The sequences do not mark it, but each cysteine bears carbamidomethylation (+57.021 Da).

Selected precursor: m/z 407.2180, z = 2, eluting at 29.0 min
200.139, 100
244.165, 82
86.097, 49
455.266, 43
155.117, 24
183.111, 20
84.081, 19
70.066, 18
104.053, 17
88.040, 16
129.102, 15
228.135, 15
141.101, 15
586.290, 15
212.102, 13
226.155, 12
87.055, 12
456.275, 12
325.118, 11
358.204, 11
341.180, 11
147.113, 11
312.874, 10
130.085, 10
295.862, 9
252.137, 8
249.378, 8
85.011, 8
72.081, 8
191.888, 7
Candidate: NLMPNPK, probability 99%
Modified residues: none
Calculated mass: 812.4215 Da
Share of listed intensity explained: 74%
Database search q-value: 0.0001
Protein: Large ribosomal subunit protein uL1 (rplA, P66095)
Protein's organism: Streptococcus pneumoniae
Residues the ladder does not order: N1-L2
Interpreted peaks: 70.066 is P immonium | 84.081 is K-NH3 immonium | 86.097 is L/I immonium | 87.055 is a1 | 104.053 is M immonium | 129.102 is y1-H2O | 130.085 is y1-NH3 | 147.113 is y1 | 200.139 is a2 | 212.102 is int(PN) | 226.155 is y2-H2O | 228.135 is b2 | 244.165 is y2 | 341.180 is y3-NH3 | 358.204 is y3 | 455.266 is y4 | 586.290 is y5

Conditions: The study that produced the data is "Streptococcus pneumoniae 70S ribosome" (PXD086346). Sample source (organism): Streptococcus pneumoniae TIGR4. The sample: strain: TIGR4; material: purified 70S ribosome; genotype: wild type; extract: in-gel trypsin digest, three gel slices. Cleaved with trypsin. Spectra were acquired on Q Exactive HF.